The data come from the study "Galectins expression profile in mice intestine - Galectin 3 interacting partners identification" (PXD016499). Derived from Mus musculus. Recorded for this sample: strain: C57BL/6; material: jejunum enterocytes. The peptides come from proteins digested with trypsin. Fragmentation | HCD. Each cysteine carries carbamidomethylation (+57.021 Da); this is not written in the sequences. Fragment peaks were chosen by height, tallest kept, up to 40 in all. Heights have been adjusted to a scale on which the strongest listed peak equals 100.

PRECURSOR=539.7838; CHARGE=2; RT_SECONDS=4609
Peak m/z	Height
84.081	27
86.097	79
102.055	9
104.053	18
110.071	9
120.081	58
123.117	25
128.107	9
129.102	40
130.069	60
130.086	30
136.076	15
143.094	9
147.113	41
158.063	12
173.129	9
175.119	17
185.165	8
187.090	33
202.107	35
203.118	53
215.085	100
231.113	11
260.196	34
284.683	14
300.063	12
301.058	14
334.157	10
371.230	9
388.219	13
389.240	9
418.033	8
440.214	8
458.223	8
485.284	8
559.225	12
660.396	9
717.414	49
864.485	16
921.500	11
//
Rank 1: (+26)-MGFGGTLEIK, probability 0.85
Theoretical neutral mass: 1077.5529 Da | Bonds covered: 7 of 9 | From protein: Protein transport protein Sec23A (Sec23a, Q01405) | Location: 400-409 | Organism: Mus musculus | Measured neutral mass: 1077.553 Da | Residues whose order the peaks leave open: G5-L7
Identified fragments:
* 215.09 = b2
* 86.10 = Imm-L/I
* 130.07 = a1
* 120.08 = Imm-F
* 717.41 = y7
* 147.11 = y1
* 129.10 = y1-H2O
* 260.20 = y2
* 187.09 = a2
* 130.09 = y1-NH3
* 84.08 = Imm-K-NH3
* 104.05 = Imm-M
* 864.49 = y8
* 158.06 = b1
* 921.50 = y9
* 334.16 = a3
* 102.06 = Imm-E
* 371.23 = y3-H2O
* 660.40 = y6
* 389.24 = y3